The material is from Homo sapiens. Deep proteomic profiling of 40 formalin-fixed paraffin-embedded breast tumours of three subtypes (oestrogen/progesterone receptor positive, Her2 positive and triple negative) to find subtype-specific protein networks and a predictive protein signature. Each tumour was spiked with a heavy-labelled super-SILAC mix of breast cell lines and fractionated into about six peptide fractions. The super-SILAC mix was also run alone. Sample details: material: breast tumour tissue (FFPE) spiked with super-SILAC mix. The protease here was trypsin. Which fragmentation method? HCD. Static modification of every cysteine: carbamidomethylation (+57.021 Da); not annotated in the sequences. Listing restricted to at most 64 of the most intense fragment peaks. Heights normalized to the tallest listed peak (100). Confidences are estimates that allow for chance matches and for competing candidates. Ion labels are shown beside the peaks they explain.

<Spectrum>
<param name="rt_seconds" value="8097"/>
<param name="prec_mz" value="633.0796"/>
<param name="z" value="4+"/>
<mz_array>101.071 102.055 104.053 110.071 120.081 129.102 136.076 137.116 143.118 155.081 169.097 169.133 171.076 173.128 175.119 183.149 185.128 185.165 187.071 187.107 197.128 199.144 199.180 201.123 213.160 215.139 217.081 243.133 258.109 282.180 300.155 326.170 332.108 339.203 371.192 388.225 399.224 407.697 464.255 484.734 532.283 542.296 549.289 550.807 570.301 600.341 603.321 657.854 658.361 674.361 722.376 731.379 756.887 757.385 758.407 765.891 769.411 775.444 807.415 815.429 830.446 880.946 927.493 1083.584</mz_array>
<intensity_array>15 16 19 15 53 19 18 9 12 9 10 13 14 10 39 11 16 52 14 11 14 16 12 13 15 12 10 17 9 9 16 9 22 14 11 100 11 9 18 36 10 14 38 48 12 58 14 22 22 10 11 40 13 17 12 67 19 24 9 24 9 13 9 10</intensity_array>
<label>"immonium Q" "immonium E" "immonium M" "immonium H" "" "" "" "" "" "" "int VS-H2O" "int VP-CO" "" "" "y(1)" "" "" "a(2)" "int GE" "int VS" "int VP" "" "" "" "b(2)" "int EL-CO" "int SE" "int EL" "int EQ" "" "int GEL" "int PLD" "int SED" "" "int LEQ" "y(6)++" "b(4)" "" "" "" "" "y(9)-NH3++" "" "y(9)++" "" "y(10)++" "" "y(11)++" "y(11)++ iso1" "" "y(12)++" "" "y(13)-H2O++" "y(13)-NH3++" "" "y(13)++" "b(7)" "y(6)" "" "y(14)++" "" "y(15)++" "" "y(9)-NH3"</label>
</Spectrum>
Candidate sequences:
* IVGELEQMVSEDVPLDHRVHAR: 99%
PTMs: none | Formula: C108H177N33O35S | Precursor mass error: +3.5 ppm | Bond coverage: 11 of 21 | Source protein: Vigilin (HDLBP, Q00341) | Protein positions: 1120-1141 | Organism: Homo sapiens | Measured neutral mass: 2528.289 Da